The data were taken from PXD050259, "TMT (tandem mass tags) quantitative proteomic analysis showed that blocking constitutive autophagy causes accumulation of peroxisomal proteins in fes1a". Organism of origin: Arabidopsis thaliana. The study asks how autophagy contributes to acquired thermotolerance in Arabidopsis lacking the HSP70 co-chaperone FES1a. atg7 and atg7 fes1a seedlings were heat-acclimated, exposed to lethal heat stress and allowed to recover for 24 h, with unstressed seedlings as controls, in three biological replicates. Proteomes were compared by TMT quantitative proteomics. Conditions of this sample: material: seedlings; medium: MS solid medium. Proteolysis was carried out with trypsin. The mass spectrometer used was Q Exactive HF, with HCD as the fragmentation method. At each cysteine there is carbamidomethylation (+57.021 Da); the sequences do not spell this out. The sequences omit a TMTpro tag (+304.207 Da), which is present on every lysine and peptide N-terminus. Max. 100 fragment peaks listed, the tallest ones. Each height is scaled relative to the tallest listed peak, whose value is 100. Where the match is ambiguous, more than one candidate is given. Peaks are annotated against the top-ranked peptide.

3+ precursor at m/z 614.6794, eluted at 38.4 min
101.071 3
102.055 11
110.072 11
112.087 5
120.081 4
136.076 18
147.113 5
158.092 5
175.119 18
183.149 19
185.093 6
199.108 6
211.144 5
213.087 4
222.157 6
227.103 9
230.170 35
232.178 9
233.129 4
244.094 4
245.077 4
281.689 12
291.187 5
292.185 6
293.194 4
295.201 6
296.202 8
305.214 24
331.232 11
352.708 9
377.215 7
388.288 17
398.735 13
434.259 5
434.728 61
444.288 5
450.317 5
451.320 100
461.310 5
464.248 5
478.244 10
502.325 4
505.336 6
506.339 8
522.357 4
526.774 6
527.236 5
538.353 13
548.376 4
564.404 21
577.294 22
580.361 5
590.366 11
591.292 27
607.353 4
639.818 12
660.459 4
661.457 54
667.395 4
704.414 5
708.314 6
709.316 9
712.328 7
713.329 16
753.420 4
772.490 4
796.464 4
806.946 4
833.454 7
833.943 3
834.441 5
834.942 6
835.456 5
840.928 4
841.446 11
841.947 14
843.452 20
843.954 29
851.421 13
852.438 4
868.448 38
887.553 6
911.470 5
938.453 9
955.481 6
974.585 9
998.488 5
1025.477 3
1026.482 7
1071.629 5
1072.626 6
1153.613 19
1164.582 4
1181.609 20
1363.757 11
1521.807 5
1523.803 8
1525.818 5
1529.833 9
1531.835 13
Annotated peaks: 102.055 imm. E, 112.087 imm. R-NH3, 136.076 imm. Y, 305.214 cleaved tag, 331.232 y3++, 377.215 b3++, 434.728 b4++, 451.320 y1, 478.244 b5++, 526.774 b6++, 564.404 y2, 591.292 b7++, 607.353 b2-NH3, 639.818 b8++, 661.457 y3, 753.420 b3, 772.490 y4-H2O, 851.421 b4-NH3, 868.448 b4, 887.553 y5, 938.453 b5-NH3, 955.481 b5, 974.585 y6
Leading candidate: RYEDSPEPIK (very high)
Theoretical neutral mass: 1841.0180 Da | Precursor mass error: -0.9 ppm | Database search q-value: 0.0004 | Measured neutral mass: 1841.016 Da